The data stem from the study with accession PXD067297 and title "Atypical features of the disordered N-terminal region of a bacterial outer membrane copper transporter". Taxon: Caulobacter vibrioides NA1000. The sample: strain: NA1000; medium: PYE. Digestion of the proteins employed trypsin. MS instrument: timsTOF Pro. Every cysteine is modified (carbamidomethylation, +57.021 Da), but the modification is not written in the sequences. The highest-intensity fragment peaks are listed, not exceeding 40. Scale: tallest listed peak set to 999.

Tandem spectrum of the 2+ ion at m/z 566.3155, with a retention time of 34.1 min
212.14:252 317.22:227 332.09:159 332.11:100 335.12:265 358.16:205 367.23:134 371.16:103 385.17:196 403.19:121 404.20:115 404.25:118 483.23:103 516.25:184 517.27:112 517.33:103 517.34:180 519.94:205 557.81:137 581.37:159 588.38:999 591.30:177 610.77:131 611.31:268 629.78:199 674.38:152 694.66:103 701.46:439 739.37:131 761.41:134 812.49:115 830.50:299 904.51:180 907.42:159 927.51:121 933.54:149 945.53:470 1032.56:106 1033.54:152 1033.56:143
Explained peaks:
- y6, 588.38
- y9, 945.53
- y7, 701.46
- y8, 830.50
- y3, 317.22
- internal DEI, 358.16
- p-NH3²⁺, 557.81
- y9-H2O, 927.51
- y4, 404.25
- y8-H2O, 812.49
- y10, 1032.56
- y5, 517.33
Hits:
1. VSDEIALSIGK: near certain, 99%
Chemical formula: C49H86N12O18; Share of listed intensity explained: 43%; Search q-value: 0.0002; From protein: Ribosome hibernation promoting factor (hpf, A0A0H3CE34); Location: 20-30